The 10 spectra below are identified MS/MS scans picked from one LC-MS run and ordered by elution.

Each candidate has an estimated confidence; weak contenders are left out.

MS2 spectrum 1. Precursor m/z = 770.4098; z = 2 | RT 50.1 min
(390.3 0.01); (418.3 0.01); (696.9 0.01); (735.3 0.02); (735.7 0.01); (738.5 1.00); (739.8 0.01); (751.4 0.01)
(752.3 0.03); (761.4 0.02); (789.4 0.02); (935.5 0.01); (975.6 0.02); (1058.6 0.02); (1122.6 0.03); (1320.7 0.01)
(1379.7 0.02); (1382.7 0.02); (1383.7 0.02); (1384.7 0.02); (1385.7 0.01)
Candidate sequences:
1. [TMTpro]-LM[Oxidation]GEALSQSQR	very likely, 90%
Calculated monoisotopic mass: 1538.8047 Da
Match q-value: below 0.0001
Protein's organism: Streptomyces formicae
Assigned peaks:
(390.3 0.01) ?; (418.3 0.01) b(1)+; (696.9 0.01) ?; (735.3 0.02) ?; (735.7 0.01) ?; (738.5 1.00) ?; (739.8 0.01) ?; (751.4 0.01) b(4)+
(752.3 0.03) ?; (761.4 0.02) prec-H2O++; (789.4 0.02) ?; (935.5 0.01) ?; (975.6 0.02) ?; (1058.6 0.02) ?; (1122.6 0.03) y(10)+; (1320.7 0.01) ?
(1379.7 0.02) ?; (1382.7 0.02) ?; (1383.7 0.02) ?; (1384.7 0.02) ?; (1385.7 0.01) ?

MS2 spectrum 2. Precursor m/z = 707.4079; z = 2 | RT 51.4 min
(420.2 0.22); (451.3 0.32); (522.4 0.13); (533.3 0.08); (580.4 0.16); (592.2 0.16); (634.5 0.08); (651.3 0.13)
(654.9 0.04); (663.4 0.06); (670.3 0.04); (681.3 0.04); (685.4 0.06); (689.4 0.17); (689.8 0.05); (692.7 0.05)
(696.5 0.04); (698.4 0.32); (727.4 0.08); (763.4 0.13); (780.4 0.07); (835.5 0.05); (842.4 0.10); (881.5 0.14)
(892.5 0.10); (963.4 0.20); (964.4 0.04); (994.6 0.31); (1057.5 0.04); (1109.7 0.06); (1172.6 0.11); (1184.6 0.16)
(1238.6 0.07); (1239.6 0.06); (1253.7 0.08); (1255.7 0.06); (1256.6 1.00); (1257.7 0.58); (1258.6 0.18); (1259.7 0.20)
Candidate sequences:
1. [TMTpro]-DLTEEAK[TMTpro]	near certain, 99%
Calculated monoisotopic mass: 1412.8008 Da
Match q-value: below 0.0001
Protein's organism: Streptomyces formicae
Assigned peaks:
(420.2 0.22) b(1)+; (451.3 0.32) y(1)+; (522.4 0.13) y(2)+; (533.3 0.08) b(2)+; (580.4 0.16) ?; (592.2 0.16) ?; (634.5 0.08) b(3)+; (651.3 0.13) y(3)+
(654.9 0.04) ?; (663.4 0.06) ?; (670.3 0.04) ?; (681.3 0.04) ?; (685.4 0.06) ?; (689.4 0.17) ?; (689.8 0.05) ?; (692.7 0.05) ?
(696.5 0.04) ?; (698.4 0.32) prec-H2O++; (727.4 0.08) ?; (763.4 0.13) b(4)+; (780.4 0.07) y(4)+; (835.5 0.05) ?; (842.4 0.10) ?; (881.5 0.14) y(5)+
(892.5 0.10) b(5)+; (963.4 0.20) b(6)+; (964.4 0.04) b(6)+ isotope; (994.6 0.31) y(6)+; (1057.5 0.04) ?; (1109.7 0.06) ?; (1172.6 0.11) ?; (1184.6 0.16) ?
(1238.6 0.07) ?; (1239.6 0.06) ?; (1253.7 0.08) ?; (1255.7 0.06) ?; (1256.6 1.00) ?; (1257.7 0.58) ?; (1258.6 0.18) ?; (1259.7 0.20) ?

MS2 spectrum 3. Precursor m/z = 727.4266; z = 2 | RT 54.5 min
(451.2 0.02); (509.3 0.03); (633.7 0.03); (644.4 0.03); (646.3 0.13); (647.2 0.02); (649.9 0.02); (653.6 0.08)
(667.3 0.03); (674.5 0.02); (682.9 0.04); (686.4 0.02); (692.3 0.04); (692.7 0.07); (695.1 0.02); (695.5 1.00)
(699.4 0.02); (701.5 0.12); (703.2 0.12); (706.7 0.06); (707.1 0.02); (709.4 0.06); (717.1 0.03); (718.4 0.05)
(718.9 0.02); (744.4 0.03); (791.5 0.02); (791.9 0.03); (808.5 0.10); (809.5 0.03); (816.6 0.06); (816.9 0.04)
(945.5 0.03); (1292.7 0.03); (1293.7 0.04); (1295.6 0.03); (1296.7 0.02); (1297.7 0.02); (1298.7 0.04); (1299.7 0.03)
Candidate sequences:
1. [TMTpro]-GFHPIM[Oxidation]K[TMTpro]	very likely, 90%
Calculated monoisotopic mass: 1452.8408 Da
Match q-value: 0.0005
Protein's organism: Streptomyces formicae
Assigned peaks:
(451.2 0.02) y(1)+; (509.3 0.03) b(2)+; (633.7 0.03) ?; (644.4 0.03) ?; (646.3 0.13) b(3)+; (647.2 0.02) b(3)+ isotope; (649.9 0.02) ?; (653.6 0.08) ?
(667.3 0.03) ?; (674.5 0.02) ?; (682.9 0.04) ?; (686.4 0.02) ?; (692.3 0.04) ?; (692.7 0.07) ?; (695.1 0.02) ?; (695.5 1.00) ?
(699.4 0.02) ?; (701.5 0.12) ?; (703.2 0.12) ?; (706.7 0.06) ?; (707.1 0.02) ?; (709.4 0.06) ?; (717.1 0.03) ?; (718.4 0.05) prec-H2O++
(718.9 0.02) ?; (744.4 0.03) ?; (791.5 0.02) ?; (791.9 0.03) ?; (808.5 0.10) y(4)+; (809.5 0.03) y(4)+ isotope; (816.6 0.06) ?; (816.9 0.04) ?
(945.5 0.03) y(5)+; (1292.7 0.03) ?; (1293.7 0.04) ?; (1295.6 0.03) ?; (1296.7 0.02) ?; (1297.7 0.02) ?; (1298.7 0.04) ?; (1299.7 0.03) ?

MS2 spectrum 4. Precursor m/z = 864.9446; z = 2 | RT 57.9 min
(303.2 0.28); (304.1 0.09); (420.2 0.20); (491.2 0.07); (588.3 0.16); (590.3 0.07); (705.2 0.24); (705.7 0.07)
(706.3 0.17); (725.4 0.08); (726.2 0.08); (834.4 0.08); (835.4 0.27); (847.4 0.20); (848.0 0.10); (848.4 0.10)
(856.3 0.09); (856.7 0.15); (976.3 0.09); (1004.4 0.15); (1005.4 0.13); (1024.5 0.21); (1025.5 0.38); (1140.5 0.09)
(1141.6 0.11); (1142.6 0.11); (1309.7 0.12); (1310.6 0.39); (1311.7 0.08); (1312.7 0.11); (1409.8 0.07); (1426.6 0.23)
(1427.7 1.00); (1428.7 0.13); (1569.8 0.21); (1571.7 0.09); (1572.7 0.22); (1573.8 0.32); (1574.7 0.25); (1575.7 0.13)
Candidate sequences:
1. [TMTpro]-DAVDEAVHGLDQR	near certain, 99%
Calculated monoisotopic mass: 1727.8763 Da
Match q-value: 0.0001
Assigned peaks:
(303.2 0.28) y(2)+; (304.1 0.09) ?; (420.2 0.20) b(1)+; (491.2 0.07) b(2)+; (588.3 0.16) y(5)+; (590.3 0.07) b(3)+; (705.2 0.24) b(4)+; (705.7 0.07) ?
(706.3 0.17) ?; (725.4 0.08) y(6)+; (726.2 0.08) ?; (834.4 0.08) b(5)+; (835.4 0.27) ?; (847.4 0.20) ?; (848.0 0.10) ?; (848.4 0.10) ?
(856.3 0.09) ?; (856.7 0.15) prec-NH3++; (976.3 0.09) ?; (1004.4 0.15) b(7)+; (1005.4 0.13) ?; (1024.5 0.21) y(9)+; (1025.5 0.38) ?; (1140.5 0.09) ?
(1141.6 0.11) b(8)+; (1142.6 0.11) ?; (1309.7 0.12) y(12)+; (1310.6 0.39) ?; (1311.7 0.08) ?; (1312.7 0.11) ?; (1409.8 0.07) b(11)-NH3+; (1426.6 0.23) b(11)+
(1427.7 1.00) ?; (1428.7 0.13) ?; (1569.8 0.21) ?; (1571.7 0.09) ?; (1572.7 0.22) ?; (1573.8 0.32) ?; (1574.7 0.25) ?; (1575.7 0.13) ?

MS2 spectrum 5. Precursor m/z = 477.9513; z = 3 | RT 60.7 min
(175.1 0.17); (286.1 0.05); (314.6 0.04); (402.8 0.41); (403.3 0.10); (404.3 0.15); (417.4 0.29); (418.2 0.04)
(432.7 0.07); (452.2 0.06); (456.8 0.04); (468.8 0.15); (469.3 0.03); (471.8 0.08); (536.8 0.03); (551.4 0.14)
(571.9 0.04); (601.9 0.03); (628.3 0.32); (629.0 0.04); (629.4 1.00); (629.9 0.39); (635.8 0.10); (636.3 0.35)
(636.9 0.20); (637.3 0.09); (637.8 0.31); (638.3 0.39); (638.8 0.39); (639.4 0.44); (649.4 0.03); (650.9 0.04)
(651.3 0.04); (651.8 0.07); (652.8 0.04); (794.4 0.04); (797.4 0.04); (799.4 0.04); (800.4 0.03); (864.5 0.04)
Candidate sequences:
1. [TMTpro]-FVPRPLGADR	near certain, 99%
Calculated monoisotopic mass: 1430.8319 Da
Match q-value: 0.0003
Protein's organism: Streptomyces formicae
Assigned peaks:
(175.1 0.17) y(1)+; (286.1 0.05) ?; (314.6 0.04) y(6)++; (402.8 0.41) b(4)++; (403.3 0.10) ?; (404.3 0.15) ?; (417.4 0.29) ?; (418.2 0.04) ?
(432.7 0.07) ?; (452.2 0.06) b(1)+; (456.8 0.04) ?; (468.8 0.15) ?; (469.3 0.03) ?; (471.8 0.08) ?; (536.8 0.03) ?; (551.4 0.14) b(2)+
(571.9 0.04) b(8)++; (601.9 0.03) ?; (628.3 0.32) y(6)+; (629.0 0.04) ?; (629.4 1.00) b(9)++; (629.9 0.39) ?; (635.8 0.10) ?; (636.3 0.35) ?
(636.9 0.20) ?; (637.3 0.09) ?; (637.8 0.31) ?; (638.3 0.39) ?; (638.8 0.39) ?; (639.4 0.44) ?; (649.4 0.03) ?; (650.9 0.04) ?
(651.3 0.04) ?; (651.8 0.07) ?; (652.8 0.04) ?; (794.4 0.04) ?; (797.4 0.04) ?; (799.4 0.04) ?; (800.4 0.03) ?; (864.5 0.04) y(8)-NH3+

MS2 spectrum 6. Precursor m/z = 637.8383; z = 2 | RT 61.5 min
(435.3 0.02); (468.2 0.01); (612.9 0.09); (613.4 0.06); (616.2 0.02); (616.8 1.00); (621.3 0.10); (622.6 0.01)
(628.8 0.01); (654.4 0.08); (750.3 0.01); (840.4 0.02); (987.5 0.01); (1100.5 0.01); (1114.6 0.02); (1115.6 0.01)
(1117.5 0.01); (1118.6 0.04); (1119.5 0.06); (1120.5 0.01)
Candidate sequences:
1. [TMTpro]-YADGEFIR	very likely, 90%
Calculated monoisotopic mass: 1273.6627 Da
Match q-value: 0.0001
Protein's organism: Streptomyces formicae
Assigned peaks:
(435.3 0.02) y(3)+; (468.2 0.01) ?; (612.9 0.09) ?; (613.4 0.06) ?; (616.2 0.02) ?; (616.8 1.00) ?; (621.3 0.10) y(5)+; (622.6 0.01) ?
(628.8 0.01) ?; (654.4 0.08) b(3)+; (750.3 0.01) ?; (840.4 0.02) b(5)+; (987.5 0.01) b(6)+; (1100.5 0.01) b(7)+; (1114.6 0.02) ?; (1115.6 0.01) ?
(1117.5 0.01) ?; (1118.6 0.04) ?; (1119.5 0.06) ?; (1120.5 0.01) ?

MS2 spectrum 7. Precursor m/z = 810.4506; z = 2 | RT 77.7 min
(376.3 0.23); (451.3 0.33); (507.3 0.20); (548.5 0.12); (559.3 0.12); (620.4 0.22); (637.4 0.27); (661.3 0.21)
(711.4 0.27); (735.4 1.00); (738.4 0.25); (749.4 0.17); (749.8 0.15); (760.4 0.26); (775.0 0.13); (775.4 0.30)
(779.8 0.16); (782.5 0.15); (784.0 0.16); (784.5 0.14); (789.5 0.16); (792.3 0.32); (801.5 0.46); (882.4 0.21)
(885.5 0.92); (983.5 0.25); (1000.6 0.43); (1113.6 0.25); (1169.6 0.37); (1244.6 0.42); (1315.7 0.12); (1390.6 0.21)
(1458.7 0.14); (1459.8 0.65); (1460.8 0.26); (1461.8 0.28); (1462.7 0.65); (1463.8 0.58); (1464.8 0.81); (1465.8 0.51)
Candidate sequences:
1. [TMTpro]-AMLDFTGEK[TMTpro]	near certain, 99%
Calculated monoisotopic mass: 1618.8886 Da
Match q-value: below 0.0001
Protein's organism: Streptomyces formicae
Assigned peaks:
(376.3 0.23) b(1)+; (451.3 0.33) y(1)+; (507.3 0.20) b(2)+; (548.5 0.12) y(7)-H2O++; (559.3 0.12) ?; (620.4 0.22) b(3)+; (637.4 0.27) y(3)+; (661.3 0.21) ?
(711.4 0.27) ?; (735.4 1.00) b(4)+; (738.4 0.25) y(4)+; (749.4 0.17) ?; (749.8 0.15) ?; (760.4 0.26) ?; (775.0 0.13) ?; (775.4 0.30) ?
(779.8 0.16) ?; (782.5 0.15) ?; (784.0 0.16) ?; (784.5 0.14) ?; (789.5 0.16) ?; (792.3 0.32) ?; (801.5 0.46) prec-H2O++; (882.4 0.21) b(5)+
(885.5 0.92) y(5)+; (983.5 0.25) b(6)+; (1000.6 0.43) y(6)+; (1113.6 0.25) y(7)+; (1169.6 0.37) b(8)+; (1244.6 0.42) y(8)+; (1315.7 0.12) ?; (1390.6 0.21) ?
(1458.7 0.14) ?; (1459.8 0.65) ?; (1460.8 0.26) ?; (1461.8 0.28) ?; (1462.7 0.65) ?; (1463.8 0.58) ?; (1464.8 0.81) ?; (1465.8 0.51) ?

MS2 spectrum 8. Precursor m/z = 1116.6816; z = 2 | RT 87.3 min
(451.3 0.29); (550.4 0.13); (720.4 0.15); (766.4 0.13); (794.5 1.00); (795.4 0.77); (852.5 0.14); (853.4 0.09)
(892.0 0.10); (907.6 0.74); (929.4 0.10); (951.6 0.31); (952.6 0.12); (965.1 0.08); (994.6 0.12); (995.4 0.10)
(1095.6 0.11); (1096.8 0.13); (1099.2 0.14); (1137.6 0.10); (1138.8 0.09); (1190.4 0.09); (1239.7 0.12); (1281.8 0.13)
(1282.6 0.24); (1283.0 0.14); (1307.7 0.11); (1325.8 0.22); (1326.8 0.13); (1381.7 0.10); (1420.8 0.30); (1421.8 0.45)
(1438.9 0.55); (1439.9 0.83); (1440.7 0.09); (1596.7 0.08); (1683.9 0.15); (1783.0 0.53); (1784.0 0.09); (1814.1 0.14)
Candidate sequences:
1. [TMTpro]-DK[TMTpro]VWTSLPFVK[TMTpro]	near certain, 99%
Calculated monoisotopic mass: 2231.3500 Da
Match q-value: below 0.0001
Assigned peaks:
(451.3 0.29) y(1)+; (550.4 0.13) y(2)+; (720.4 0.15) ?; (766.4 0.13) ?; (794.5 1.00) y(4)+; (795.4 0.77) ?; (852.5 0.14) b(2)+; (853.4 0.09) b(2)+ isotope
(892.0 0.10) ?; (907.6 0.74) y(5)+; (929.4 0.10) ?; (951.6 0.31) b(3)+; (952.6 0.12) b(3)+ isotope; (965.1 0.08) ?; (994.6 0.12) y(6)+; (995.4 0.10) ?
(1095.6 0.11) y(7)+; (1096.8 0.13) ?; (1099.2 0.14) ?; (1137.6 0.10) b(4)+; (1138.8 0.09) b(4)+ isotope; (1190.4 0.09) ?; (1239.7 0.12) ?; (1281.8 0.13) y(8)+
(1282.6 0.24) ?; (1283.0 0.14) ?; (1307.7 0.11) b(6)-H2O+; (1325.8 0.22) b(6)+; (1326.8 0.13) b(6)+ isotope; (1381.7 0.10) ?; (1420.8 0.30) b(7)-H2O+; (1421.8 0.45) b(7)-NH3+
(1438.9 0.55) b(7)+; (1439.9 0.83) ?; (1440.7 0.09) ?; (1596.7 0.08) ?; (1683.9 0.15) ?; (1783.0 0.53) ?; (1784.0 0.09) ?; (1814.1 0.14) ?

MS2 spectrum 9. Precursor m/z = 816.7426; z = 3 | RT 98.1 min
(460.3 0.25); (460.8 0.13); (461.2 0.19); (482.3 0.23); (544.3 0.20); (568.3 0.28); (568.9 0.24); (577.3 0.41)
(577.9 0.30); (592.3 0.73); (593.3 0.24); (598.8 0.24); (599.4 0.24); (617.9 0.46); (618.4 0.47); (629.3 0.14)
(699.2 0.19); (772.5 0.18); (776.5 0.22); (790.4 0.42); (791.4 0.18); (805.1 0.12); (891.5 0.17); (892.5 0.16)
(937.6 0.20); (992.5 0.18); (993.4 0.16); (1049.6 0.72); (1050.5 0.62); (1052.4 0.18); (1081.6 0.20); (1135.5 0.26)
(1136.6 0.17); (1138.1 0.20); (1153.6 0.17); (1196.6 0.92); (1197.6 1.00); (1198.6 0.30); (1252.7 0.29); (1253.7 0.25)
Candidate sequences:
1. [TMTpro]-TGEPTFDTVFGTDFFGHLR	near certain, 99%
Calculated monoisotopic mass: 2447.2082 Da
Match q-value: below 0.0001
Protein's organism: Streptomyces formicae
Assigned peaks:
(460.3 0.25) ?; (460.8 0.13) ?; (461.2 0.19) ?; (482.3 0.23) y(4)+; (544.3 0.20) ?; (568.3 0.28) ?; (568.9 0.24) ?; (577.3 0.41) b(8)++
(577.9 0.30) ?; (592.3 0.73) b(3)+; (593.3 0.24) b(3)+ isotope; (598.8 0.24) y(10)++; (599.4 0.24) ?; (617.9 0.46) b(9)-H2O++; (618.4 0.47) ?; (629.3 0.14) y(5)+
(699.2 0.19) y(12)++; (772.5 0.18) b(5)-H2O+; (776.5 0.22) y(6)+; (790.4 0.42) b(5)+; (791.4 0.18) b(5)+ isotope; (805.1 0.12) ?; (891.5 0.17) y(7)+; (892.5 0.16) ?
(937.6 0.20) b(6)+; (992.5 0.18) y(8)+; (993.4 0.16) ?; (1049.6 0.72) y(9)+; (1050.5 0.62) ?; (1052.4 0.18) b(7)+; (1081.6 0.20) ?; (1135.5 0.26) b(8)-H2O+
(1136.6 0.17) b(8)-H2O+ isotope; (1138.1 0.20) ?; (1153.6 0.17) b(8)+; (1196.6 0.92) y(10)+; (1197.6 1.00) ?; (1198.6 0.30) ?; (1252.7 0.29) b(9)+; (1253.7 0.25) b(9)+ isotope

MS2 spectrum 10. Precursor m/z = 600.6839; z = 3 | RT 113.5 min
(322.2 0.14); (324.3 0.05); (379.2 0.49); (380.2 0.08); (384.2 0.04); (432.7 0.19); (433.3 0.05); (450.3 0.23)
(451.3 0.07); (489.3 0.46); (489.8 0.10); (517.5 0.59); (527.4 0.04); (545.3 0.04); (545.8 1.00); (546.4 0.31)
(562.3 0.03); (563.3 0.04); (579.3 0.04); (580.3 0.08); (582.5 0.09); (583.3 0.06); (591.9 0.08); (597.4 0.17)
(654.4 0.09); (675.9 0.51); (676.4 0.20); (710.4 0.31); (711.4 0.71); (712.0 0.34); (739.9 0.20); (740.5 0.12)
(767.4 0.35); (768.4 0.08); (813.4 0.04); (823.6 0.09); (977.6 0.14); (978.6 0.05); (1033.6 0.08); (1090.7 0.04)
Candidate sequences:
1. [TMTpro]-GYELPLLLFAGFR	near certain, 99%
Calculated monoisotopic mass: 1799.0306 Da
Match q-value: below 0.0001
Protein's organism: Streptomyces formicae
Assigned peaks:
(322.2 0.14) y(2)+; (324.3 0.05) ?; (379.2 0.49) y(3)+; (380.2 0.08) y(3)+ isotope; (384.2 0.04) ?; (432.7 0.19) b(5)++; (433.3 0.05) y(4)-NH3+; (450.3 0.23) y(4)+
(451.3 0.07) y(4)+ isotope; (489.3 0.46) b(6)++; (489.8 0.10) ?; (517.5 0.59) y(9)++; (527.4 0.04) ?; (545.3 0.04) ?; (545.8 1.00) b(7)++; (546.4 0.31) ?
(562.3 0.03) ?; (563.3 0.04) ?; (579.3 0.04) y(5)-H2O+; (580.3 0.08) y(5)-NH3+; (582.5 0.09) ?; (583.3 0.06) ?; (591.9 0.08) ?; (597.4 0.17) y(5)+
(654.4 0.09) b(3)+; (675.9 0.51) b(9)++; (676.4 0.20) ?; (710.4 0.31) y(6)+; (711.4 0.71) b(10)++; (712.0 0.34) ?; (739.9 0.20) b(11)++; (740.5 0.12) ?
(767.4 0.35) b(4)+; (768.4 0.08) b(4)+ isotope; (813.4 0.04) b(12)++; (823.6 0.09) y(7)+; (977.6 0.14) b(6)+; (978.6 0.05) b(6)+ isotope; (1033.6 0.08) y(9)+; (1090.7 0.04) b(7)+

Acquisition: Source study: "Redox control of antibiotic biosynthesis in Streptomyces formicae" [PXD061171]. Sample source (organism): Streptomyces formicae. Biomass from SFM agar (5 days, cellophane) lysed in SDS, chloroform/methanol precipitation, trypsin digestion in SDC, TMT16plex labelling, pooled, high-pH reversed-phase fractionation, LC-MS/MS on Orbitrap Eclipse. Experimental condition: material: whole-cell biomass; medium: SFM agar; time: 5 days growth. Digestion protease: trypsin. Which instrument and fragmentation? Orbitrap Eclipse and CID. MS2 resolution: low (0.5 m/z tolerance).